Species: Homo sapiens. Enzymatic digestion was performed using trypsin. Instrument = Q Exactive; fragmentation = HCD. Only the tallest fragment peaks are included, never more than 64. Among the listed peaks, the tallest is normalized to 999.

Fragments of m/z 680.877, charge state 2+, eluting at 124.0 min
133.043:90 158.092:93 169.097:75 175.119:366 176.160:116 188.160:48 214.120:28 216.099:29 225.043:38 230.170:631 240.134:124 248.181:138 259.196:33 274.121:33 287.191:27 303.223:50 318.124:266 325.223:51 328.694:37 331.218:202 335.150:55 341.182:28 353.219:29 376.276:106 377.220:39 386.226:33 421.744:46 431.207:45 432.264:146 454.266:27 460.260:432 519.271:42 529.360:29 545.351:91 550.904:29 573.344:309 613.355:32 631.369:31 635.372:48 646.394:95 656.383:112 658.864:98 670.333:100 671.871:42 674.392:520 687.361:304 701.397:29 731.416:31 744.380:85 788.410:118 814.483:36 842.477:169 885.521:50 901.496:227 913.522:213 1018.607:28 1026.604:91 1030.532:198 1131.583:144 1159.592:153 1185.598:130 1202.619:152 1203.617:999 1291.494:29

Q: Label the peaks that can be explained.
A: 230.17 = cleaved tag | 674.39 = b4 | 460.26 = b2 | 175.12 = y1 | 573.34 = b3 | 687.36 = y6 | 318.12 = y2-NH3 | 901.50 = y8 | 913.52 = b7 | 331.22 = b1 | 1030.53 = y9 | 842.48 = b6 | 432.26 = a2 | 240.13 = internal PAA | 788.41 = y7 | 656.38 = b4-H2O | 670.33 = y6-NH3 | 646.39 = a4 | 158.09 = y1-NH3 | 1026.60 = b8 | 545.35 = a3 | 133.04 = imm(C(cam)) | 169.10 = internal PA | 335.15 = y2 | 303.22 = a1 | 885.52 = a7 | 431.21 = y3-NH3 | 519.27 = y4 | 671.87 = precursor-H2O(2+) | 814.48 = a6 | 274.12 = internal IC(cam) | 353.22 = internal PAAI | 341.18 = internal TPAA

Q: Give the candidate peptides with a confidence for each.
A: (tmt)-TELTPAAIC(cam)R
How sure: 99%